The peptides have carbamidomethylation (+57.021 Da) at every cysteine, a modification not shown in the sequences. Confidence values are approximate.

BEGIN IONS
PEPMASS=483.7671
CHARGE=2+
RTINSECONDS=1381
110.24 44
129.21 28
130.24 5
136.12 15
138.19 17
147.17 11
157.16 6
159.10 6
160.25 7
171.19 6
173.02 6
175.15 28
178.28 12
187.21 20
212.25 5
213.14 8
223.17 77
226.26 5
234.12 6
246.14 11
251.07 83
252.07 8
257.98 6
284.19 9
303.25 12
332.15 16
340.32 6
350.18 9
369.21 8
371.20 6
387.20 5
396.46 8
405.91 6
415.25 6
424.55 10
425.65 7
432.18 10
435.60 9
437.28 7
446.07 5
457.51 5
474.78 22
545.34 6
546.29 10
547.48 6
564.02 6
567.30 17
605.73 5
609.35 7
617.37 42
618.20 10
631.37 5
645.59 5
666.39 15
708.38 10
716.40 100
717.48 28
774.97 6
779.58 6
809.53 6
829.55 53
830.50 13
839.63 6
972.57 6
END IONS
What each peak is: 175.15 [y1 +R], 546.29 [y4 +QGW], 617.37 [y5 +A], 716.40 [y6 +V], 829.55 [y7 +L], 415.25 [y7²⁺], 251.07 [b2 +HL], 350.18 [b3 +V], 157.16 [y1-H2O], 234.12 [b2-NH3], 332.15 [b3-H2O], 223.17 [a2], 474.78 [precursor-H2O²⁺], 159.10 [Imm-W], 618.20 [y5 isotope], 717.48 [y6 isotope], 830.50 [y7 isotope]
Putative peptide: HLVAQGWR
How sure: 99%
Theoretical neutral mass: 965.5195 Da; Explained intensity: 54%; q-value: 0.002; Precursor neutral mass: 965.520 Da

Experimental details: Biological source: Methylorubrum extorquens PA1. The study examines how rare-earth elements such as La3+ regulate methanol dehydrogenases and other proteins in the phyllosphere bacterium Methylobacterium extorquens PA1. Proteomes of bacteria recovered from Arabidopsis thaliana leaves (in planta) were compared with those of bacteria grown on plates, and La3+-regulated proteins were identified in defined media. The sample: strain: PA1; material: bacterial cells. Proteolysis: trypsin. Acquired on Orbitrap Fusion with HCD. The fragment scans are low resolution (about ±0.5 m/z).